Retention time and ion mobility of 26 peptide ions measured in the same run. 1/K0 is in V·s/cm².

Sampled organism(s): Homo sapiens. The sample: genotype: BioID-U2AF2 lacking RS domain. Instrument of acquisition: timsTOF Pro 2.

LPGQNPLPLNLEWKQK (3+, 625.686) RT 64.5 min; 1/K0 = 1.003
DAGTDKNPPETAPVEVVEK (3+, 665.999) RT 50.7 min; 1/K0 = 0.877
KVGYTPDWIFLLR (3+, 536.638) RT 89.7 min; 1/K0 = 0.851
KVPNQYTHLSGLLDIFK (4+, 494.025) RT 81.5 min; 1/K0 = 0.811
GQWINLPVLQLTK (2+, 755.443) RT 94.4 min; 1/K0 = 1.035
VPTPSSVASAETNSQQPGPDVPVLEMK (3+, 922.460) RT 77.3 min; 1/K0 = 1.091
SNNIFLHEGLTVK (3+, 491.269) RT 59.4 min; 1/K0 = 0.845
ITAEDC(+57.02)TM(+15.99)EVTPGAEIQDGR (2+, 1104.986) RT 55.3 min; 1/K0 = 1.187
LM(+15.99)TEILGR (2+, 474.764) RT 50.3 min; 1/K0 = 0.839
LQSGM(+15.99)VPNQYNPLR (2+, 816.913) RT 57.6 min; 1/K0 = 1.074
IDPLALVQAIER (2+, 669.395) RT 98.6 min; 1/K0 = 0.980
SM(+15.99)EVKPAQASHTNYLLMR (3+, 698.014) RT 47.4 min; 1/K0 = 1.015
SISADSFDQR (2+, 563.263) RT 43.6 min; 1/K0 = 0.909
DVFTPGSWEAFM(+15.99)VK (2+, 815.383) RT 87.7 min; 1/K0 = 1.062
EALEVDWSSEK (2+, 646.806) RT 59.0 min; 1/K0 = 0.958
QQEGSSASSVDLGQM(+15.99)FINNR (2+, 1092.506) RT 63.2 min; 1/K0 = 1.218
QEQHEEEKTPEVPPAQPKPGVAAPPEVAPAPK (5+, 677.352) RT 51.8 min; 1/K0 = 1.017
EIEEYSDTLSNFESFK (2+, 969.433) RT 79.8 min; 1/K0 = 1.159
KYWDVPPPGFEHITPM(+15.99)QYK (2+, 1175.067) RT 68.2 min; 1/K0 = 1.317
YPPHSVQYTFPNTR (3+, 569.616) RT 51.8 min; 1/K0 = 0.856
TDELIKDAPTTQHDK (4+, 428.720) RT 34.5 min; 1/K0 = 0.791
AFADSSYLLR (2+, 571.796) RT 63.7 min; 1/K0 = 0.944
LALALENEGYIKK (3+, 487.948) RT 59.3 min; 1/K0 = 0.796
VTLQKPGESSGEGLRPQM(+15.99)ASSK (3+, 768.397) RT 36.9 min; 1/K0 = 1.020
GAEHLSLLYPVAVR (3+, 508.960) RT 70.1 min; 1/K0 = 0.875
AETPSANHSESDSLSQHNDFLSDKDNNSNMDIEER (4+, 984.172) RT 55.1 min; 1/K0 = 1.061